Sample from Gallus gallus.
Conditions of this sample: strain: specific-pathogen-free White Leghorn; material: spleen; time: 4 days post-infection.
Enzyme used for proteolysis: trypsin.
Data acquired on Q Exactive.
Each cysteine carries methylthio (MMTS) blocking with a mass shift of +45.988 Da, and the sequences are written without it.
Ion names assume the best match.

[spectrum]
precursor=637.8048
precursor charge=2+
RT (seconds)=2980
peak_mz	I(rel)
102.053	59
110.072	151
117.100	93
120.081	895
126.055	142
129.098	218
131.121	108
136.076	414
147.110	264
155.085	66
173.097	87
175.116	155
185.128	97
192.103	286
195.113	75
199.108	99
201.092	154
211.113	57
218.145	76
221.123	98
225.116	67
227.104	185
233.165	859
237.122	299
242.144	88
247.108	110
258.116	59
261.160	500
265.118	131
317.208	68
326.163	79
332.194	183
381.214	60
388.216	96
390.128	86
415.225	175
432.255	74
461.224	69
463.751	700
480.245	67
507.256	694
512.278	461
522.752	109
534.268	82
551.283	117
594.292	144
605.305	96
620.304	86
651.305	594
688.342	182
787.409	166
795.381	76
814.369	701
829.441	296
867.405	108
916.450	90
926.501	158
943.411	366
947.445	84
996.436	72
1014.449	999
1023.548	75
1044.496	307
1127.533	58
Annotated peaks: 120.081 (imm F), 136.076 (imm Y), 185.128 (internal-LA), 233.165 (a2), 261.160 (b2), 332.194 (b3), 507.256 (y5), 651.305 (y7), 814.369 (y8), 943.411 (y9), 996.436 (y10-H2O), 1014.449 (y10), 1127.533 (y11)
Top candidate: FLAEYGSGTSSR 99%
PTMs: none
Formula: C55H83N15O20
Monoisotopic mass: 1273.5939 Da
Share of listed intensity explained: 47%
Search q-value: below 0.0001
Order not shown by the fragments: G6-S7, G8-R12